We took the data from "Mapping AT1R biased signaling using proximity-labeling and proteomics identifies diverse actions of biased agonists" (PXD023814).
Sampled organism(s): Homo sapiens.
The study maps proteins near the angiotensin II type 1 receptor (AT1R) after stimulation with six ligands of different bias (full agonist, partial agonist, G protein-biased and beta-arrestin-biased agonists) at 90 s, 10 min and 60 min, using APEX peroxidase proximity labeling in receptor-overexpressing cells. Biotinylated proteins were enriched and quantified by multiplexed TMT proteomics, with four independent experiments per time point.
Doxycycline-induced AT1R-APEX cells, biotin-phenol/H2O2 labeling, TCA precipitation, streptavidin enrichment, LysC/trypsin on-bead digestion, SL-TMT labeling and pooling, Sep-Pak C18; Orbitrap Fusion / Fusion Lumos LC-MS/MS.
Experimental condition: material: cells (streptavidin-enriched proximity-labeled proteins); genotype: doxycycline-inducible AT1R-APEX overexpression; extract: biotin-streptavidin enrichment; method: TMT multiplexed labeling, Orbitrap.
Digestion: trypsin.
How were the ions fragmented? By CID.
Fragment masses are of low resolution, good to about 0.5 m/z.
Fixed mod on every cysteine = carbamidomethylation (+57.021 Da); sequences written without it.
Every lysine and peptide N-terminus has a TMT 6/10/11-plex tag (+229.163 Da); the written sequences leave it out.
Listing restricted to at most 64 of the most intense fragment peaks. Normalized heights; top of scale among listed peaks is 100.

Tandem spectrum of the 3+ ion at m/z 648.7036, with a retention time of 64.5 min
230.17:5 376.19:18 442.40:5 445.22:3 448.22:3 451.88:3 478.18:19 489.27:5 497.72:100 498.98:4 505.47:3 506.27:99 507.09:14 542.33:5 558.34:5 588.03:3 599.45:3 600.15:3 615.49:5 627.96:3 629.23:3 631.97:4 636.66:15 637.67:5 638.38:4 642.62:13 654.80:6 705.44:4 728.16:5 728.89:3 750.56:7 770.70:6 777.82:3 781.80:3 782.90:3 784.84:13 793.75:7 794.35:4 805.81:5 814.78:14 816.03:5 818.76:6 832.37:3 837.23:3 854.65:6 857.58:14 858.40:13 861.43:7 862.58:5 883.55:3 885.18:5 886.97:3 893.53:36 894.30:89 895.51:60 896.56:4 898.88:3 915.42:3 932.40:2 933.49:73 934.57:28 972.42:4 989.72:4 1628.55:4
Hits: no reliable match